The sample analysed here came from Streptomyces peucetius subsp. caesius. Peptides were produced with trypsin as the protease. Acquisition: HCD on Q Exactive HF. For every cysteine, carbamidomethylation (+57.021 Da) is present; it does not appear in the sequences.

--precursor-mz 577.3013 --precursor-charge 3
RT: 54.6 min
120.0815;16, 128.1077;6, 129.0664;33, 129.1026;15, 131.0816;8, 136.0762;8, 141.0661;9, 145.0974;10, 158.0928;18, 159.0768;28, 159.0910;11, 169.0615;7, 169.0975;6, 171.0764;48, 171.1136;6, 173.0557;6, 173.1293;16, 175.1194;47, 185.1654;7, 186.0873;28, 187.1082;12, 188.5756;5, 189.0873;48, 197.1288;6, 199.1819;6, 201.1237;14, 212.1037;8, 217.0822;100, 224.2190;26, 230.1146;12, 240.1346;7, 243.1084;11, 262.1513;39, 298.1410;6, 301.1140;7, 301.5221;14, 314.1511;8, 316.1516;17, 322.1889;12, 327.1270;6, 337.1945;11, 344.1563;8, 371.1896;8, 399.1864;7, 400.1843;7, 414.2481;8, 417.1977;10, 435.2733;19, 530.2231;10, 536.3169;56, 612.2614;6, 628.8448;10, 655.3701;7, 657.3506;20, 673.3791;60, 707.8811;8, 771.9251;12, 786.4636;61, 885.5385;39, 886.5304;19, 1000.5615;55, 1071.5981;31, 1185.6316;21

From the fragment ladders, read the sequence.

The precursor at m/z 577.3013, charge 3+, has a neutral mass of 1728.882 Da.

For the y series, read from the C-terminus and start from water plus a proton (19.018):
y1 175.1194: +156.1016 = R
y2 322.1889: +147.0695 = F
y3 435.2733: +113.0844 = L/I
y4 536.3169: +101.0436 = T
y5 673.3791: +137.0622 = H
y6 786.4636: +113.0845 = L/I
y7 885.5385: +99.0749 = V
y8 1000.5615: +115.0230 = D
y9 1071.5981: +71.0366 = A
y10 1185.6316: +114.0335 = N
Last y ion to MH+: 544.26 = an unresolved gap

b ladder as read from the N-terminus, with a proton (1.007) as the base:
b2 217.0822: +216.0749 = tentatively D + T, or E + S, order unknown
b3 316.1516: +99.0694 = V
b4 417.1977: +101.0461 = T

The complement of y 1185.6316 lies 128.07 from b 417.1977: tentatively Q, or A + G, order unknown

Result: [216.0749 Da]VT[128.07 Da]NADVLHTLFR, incomplete where a mass is shown. Each L may be isoleucine.

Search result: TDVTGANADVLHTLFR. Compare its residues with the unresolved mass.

TD accounts for the 216.0749 gap (calc. 216.075).
GA accounts for the 128.07 gap (calc. 128.059).
The peptide's calculated mass is 1728.879 Da.

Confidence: 99%
Peak annotations: 120.0815 (immonium F); 129.0664 (int(GA)); 131.0816 (int(TG-CO)); 141.0661 (int(TG-H2O)); 158.0928 (y1-NH3); 159.0768 (int(TG)); 173.1293 (int(VT-CO)); 175.1194 (y1); 186.0873 (int(AN)); 189.0873 (a2); 201.1237 (int(VT)); 212.1037 (int(TGA-H2O)); 217.0822 (b2); 230.1146 (int(TGA)); 243.1084 (int(GAN)); 298.1410 (b3-H2O); 301.1140 (int(NAD)); 316.1516 (b3); 322.1889 (y2); 337.1945 (y5²⁺); 344.1563 (int(TGAN)); 399.1864 (b4-H2O); 400.1843 (int(NADV)); 417.1977 (b4); 435.2733 (y3); 536.3169 (y4); 628.8448 (y11²⁺); 655.3701 (y5-H2O); 657.3506 (y12²⁺); 673.3791 (y5); 707.8811 (y13²⁺); 786.4636 (y6); 885.5385 (y7); 1000.5615 (y8); 1071.5981 (y9); 1185.6316 (y10)